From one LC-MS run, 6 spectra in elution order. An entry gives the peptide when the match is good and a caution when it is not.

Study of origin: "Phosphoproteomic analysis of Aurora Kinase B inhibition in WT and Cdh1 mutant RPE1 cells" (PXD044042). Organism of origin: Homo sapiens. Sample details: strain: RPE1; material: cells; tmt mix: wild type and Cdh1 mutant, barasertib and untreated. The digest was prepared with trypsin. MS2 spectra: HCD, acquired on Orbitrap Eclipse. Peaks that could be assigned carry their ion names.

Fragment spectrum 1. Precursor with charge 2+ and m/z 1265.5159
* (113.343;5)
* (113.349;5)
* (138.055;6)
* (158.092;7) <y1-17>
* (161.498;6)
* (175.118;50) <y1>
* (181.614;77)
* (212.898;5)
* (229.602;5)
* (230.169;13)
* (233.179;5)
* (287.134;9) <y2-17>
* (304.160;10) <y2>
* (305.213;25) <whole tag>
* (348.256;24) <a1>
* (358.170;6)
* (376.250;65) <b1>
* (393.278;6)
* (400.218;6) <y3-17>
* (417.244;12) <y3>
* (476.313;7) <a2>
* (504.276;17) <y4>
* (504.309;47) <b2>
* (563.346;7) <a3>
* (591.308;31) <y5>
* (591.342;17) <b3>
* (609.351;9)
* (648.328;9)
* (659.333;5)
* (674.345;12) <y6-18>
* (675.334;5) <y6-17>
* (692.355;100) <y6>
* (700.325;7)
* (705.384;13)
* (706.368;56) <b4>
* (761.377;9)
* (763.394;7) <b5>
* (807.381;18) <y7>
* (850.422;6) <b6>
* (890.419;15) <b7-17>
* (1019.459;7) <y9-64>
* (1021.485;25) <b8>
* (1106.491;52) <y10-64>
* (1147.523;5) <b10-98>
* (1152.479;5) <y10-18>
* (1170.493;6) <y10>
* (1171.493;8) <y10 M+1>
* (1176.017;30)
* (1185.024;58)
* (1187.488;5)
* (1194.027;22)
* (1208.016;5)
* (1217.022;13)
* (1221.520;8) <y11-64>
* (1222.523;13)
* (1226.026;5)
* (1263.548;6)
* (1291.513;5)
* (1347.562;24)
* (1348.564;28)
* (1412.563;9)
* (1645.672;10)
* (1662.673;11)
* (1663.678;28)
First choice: (tmtpro)-AQSN(deam)GSGNGS(ph)DSEM(ox)DTSSLER (prob. 90%)
Modified residues: a TMTpro tag on the N-terminus, deamidation on N4, phosphorylation on S10 and oxidation on M14; Bond coverage: 15 of 20; Stretches of unproven order: G7-N8, G9-D11, S12-M14

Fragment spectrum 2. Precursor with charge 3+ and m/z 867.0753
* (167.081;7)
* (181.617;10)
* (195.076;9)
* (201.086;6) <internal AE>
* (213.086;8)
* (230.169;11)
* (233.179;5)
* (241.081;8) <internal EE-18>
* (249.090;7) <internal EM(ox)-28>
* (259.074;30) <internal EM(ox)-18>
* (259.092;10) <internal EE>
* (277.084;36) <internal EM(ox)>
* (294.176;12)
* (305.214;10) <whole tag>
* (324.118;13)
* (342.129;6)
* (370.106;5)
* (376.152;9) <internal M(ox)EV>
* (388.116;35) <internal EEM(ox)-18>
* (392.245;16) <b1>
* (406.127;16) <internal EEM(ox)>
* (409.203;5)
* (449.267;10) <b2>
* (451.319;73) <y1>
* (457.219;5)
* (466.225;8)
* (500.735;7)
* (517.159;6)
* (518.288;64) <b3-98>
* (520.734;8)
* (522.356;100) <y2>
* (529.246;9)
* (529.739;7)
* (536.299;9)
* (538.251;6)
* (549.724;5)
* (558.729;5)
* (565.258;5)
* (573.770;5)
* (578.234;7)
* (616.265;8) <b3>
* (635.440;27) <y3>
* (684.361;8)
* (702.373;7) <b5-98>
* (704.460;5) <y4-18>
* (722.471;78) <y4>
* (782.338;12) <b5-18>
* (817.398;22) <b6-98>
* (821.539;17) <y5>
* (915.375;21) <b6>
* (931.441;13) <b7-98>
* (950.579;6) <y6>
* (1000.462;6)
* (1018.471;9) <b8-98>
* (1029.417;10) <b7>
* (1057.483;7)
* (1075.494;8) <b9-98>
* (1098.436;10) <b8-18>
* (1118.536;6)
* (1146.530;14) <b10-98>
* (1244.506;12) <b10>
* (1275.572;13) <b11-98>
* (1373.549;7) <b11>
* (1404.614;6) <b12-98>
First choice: (tmtpro)-SGS(ph)PSDNSGAEEM(ox)EVSLAK(tmtpro) (prob. 98%)
Modified residues: a TMTpro tag on the N-terminus, phosphorylation on S3, oxidation on M13 and a TMTpro tag on K19; Bond coverage: 13 of 18; Stretches of unproven order: P4-D6, S8-A10, E12-M13

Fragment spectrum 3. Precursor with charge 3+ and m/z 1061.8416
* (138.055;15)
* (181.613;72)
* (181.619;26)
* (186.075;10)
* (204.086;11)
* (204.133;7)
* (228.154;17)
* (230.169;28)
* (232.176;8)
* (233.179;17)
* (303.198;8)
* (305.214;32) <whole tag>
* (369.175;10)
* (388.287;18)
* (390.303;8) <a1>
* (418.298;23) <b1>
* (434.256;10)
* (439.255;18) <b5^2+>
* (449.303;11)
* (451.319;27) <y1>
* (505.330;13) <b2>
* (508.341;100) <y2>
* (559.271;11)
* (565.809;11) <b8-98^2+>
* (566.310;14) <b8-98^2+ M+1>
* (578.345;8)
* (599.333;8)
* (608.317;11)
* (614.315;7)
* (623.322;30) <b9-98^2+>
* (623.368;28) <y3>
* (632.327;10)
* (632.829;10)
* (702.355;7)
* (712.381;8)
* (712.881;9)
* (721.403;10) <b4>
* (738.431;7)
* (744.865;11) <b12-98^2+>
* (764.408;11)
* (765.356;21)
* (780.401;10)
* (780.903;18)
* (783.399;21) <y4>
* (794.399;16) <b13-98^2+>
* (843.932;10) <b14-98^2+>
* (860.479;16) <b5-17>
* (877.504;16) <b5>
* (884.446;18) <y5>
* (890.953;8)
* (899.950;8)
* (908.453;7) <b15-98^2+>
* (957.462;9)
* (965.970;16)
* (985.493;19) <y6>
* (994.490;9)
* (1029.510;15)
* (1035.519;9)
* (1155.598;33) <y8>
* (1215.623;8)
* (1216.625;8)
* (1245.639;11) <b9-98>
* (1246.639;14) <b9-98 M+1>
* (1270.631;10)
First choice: (tmtpro)-LSSERPS(ph)SDGEGVVENGITTC(cam)N(deam)GK(tmtpro) selected as M+1 (prob. 90%)
Modified residues: a TMTpro tag on the N-terminus, phosphorylation on S7, carbamidomethylation on C21, deamidation on N22 and a TMTpro tag on K24; Bond coverage: 11 of 23; Stretches of unproven order: S3-E4, P6-N16, G17-I18

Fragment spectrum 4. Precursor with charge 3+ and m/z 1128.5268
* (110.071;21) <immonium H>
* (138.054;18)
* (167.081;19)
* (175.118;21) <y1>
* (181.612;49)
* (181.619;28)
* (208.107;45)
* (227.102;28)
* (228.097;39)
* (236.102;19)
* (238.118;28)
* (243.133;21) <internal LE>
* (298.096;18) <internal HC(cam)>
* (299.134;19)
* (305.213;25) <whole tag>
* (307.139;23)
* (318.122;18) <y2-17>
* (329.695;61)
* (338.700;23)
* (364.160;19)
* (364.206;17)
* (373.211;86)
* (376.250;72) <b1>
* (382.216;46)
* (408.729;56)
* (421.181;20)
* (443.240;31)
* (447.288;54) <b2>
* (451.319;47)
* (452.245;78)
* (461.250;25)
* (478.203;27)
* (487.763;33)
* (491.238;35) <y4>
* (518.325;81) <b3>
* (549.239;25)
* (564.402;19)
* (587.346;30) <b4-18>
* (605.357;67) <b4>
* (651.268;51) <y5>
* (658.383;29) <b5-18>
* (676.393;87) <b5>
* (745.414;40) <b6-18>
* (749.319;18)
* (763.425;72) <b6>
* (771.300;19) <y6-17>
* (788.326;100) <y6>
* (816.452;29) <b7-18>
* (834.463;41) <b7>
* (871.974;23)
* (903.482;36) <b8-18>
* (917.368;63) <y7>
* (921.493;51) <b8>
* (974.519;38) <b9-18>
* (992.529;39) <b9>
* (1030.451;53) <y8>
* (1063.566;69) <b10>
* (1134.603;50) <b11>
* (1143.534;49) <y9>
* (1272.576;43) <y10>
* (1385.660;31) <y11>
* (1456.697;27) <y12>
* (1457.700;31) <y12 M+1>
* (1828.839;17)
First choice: (tmtpro)-AAASASASAAASS(ph)PAGGGAEALELLEHC(cam)GVC(cam)R (prob. 85%); (tmtpro)-AAASASASAAAS(ph)SPAGGGAEALELLEHC(cam)GVC(cam)R (prob. 10%)
Positional isomers that this scan does not fully resolve.
Modified residues: a TMTpro tag on the N-terminus, phosphorylation on S13, carbamidomethylation on C28 and carbamidomethylation on C31; Bond coverage: 21 of 31; Stretches of unproven order: S12-E20, G29-C31

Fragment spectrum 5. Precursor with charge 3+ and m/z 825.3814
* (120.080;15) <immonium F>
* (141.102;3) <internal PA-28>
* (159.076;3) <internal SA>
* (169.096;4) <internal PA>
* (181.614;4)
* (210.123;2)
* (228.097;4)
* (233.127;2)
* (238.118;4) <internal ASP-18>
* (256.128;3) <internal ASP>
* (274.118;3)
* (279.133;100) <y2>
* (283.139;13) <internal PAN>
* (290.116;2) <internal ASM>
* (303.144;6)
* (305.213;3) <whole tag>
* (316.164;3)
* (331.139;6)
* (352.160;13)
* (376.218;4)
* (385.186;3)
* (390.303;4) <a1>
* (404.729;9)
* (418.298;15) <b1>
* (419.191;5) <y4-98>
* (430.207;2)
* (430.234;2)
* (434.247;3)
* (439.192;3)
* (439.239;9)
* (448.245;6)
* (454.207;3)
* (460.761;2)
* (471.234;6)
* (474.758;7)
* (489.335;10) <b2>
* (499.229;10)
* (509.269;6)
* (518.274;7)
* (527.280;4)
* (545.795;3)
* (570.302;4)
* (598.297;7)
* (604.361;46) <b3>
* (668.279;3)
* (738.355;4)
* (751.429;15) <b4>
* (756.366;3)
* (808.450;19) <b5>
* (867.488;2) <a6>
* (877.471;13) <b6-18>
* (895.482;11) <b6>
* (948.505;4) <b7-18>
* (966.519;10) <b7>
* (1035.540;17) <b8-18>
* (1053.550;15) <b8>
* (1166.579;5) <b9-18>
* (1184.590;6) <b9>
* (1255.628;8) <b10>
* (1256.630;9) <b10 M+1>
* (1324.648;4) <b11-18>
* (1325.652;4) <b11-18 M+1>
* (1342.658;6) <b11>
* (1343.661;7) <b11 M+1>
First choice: (tmtpro)-LADFGSASMASPANSFVGT(ph)PY (prob. 70%); (tmtpro)-LADFGSASMASPANS(ph)FVGTPY (prob. 25%)
Positional isomers that this scan does not fully resolve.

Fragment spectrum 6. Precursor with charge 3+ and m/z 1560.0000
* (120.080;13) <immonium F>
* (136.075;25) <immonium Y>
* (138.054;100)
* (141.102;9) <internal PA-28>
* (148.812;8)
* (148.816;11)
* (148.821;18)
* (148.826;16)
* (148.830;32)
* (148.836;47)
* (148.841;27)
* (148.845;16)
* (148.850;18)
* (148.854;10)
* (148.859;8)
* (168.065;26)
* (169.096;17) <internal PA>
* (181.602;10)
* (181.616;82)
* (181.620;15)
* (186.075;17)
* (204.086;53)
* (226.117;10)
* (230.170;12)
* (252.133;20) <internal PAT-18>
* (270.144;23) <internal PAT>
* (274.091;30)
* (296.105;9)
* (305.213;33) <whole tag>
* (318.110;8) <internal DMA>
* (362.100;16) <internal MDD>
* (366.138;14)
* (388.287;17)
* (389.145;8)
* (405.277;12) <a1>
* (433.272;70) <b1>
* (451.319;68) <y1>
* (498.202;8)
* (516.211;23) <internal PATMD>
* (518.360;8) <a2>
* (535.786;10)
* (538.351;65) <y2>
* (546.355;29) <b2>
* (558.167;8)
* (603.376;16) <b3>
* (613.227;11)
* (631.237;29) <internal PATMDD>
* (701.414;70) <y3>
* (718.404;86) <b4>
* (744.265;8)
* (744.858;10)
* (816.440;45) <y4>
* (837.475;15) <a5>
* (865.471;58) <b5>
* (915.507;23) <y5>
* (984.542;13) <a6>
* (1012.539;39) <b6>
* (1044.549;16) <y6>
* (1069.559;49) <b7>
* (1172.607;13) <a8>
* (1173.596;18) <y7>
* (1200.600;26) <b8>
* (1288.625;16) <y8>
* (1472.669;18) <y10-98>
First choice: (tmtpro)-QLGDFFGMSNSYAEC(cam)YPATMDDMAVDS(ph)DEEVDYSK(tmtpro) selected as M+2 (prob. 85%)
Modified residues: a TMTpro tag on the N-terminus, carbamidomethylation on C15, phosphorylation on S27 and a TMTpro tag on K35; Bond coverage: 16 of 34; Stretches of unproven order: S9-S27